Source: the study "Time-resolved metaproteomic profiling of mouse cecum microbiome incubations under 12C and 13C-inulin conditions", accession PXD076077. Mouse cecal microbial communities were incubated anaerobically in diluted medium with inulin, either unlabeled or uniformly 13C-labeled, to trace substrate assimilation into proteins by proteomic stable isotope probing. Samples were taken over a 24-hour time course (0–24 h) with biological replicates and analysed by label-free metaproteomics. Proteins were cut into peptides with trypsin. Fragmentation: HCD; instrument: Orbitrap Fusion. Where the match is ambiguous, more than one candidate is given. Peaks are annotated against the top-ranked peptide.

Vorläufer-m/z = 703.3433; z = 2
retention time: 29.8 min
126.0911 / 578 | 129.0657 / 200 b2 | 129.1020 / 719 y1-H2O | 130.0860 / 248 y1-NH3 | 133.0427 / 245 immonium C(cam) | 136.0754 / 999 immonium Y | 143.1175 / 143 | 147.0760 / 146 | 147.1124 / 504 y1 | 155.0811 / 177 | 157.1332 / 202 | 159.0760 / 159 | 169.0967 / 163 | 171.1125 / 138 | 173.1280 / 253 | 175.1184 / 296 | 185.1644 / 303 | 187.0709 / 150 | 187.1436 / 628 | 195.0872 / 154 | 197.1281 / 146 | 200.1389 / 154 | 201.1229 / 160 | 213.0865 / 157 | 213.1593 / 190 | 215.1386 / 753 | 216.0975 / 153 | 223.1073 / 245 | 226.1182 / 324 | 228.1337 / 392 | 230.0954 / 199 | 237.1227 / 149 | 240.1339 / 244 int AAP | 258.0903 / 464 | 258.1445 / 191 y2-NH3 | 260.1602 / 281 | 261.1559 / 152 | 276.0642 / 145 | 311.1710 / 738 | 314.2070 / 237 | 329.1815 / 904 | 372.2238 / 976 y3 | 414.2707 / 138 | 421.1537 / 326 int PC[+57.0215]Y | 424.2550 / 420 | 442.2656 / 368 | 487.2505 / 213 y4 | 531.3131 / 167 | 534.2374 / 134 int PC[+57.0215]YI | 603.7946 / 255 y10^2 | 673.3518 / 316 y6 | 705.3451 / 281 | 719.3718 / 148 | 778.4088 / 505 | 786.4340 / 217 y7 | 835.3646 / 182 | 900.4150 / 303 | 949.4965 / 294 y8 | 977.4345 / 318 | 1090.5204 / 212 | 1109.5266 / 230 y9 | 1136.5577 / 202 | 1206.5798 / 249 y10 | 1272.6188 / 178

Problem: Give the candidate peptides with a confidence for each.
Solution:
1. GAAPC[+57.0215]YISVDPQK [firm]

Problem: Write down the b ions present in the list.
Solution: b2.